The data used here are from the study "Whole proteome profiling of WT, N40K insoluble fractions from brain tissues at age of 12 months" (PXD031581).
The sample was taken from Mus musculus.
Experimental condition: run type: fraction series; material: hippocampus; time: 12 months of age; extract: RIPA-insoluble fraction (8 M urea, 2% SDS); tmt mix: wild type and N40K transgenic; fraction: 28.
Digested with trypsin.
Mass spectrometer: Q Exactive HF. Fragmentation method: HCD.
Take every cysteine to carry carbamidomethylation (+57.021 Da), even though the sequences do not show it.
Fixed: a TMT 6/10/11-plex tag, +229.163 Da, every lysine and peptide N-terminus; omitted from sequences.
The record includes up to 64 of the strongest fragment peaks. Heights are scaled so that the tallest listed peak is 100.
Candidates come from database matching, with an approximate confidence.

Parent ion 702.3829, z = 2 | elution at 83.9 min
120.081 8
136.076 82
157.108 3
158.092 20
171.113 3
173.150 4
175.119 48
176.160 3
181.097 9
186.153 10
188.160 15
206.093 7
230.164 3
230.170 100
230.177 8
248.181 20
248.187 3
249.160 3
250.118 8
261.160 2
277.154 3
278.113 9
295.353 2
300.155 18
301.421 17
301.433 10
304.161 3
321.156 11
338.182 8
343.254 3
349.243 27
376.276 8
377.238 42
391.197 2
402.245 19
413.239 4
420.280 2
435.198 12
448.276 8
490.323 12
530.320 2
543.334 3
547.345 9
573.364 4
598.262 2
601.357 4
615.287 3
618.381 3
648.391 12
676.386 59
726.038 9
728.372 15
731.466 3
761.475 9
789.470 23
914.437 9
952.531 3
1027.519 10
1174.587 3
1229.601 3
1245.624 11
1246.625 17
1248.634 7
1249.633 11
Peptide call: FLGELYNYR, probability 0.99
Chemical formula: C64[13C]4H99N14[15N]O17
Monoisotopic mass: 1402.7448 Da
Bond coverage: 8 of 8
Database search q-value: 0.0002
Protein match: Regulator of nonsense transcripts 2 (Upf2, A2AT37)
Precursor neutral mass: 1402.751 Da
Annotation:
y1 175.119
y2 338.182
y4 615.287
y5 728.372
y7 914.437
y8 1027.519
b1 377.238
b2 490.323
b3 547.345
b4 676.386
b5 789.470
b6 952.531
y1-H2O 157.108
y1-NH3 158.092
y2-NH3 321.156
y3-NH3 435.198
y4-NH3 598.262
a1 349.243
a4 648.391
a5 761.475
int LG 171.113
int LY-CO 249.160
int YN-CO 250.118
int LY 277.154
int YN 278.113
int LGE 300.155
int LYN 391.197
int LGEL 413.239
immonium F 120.081
immonium Y 136.076
tag ion 230.170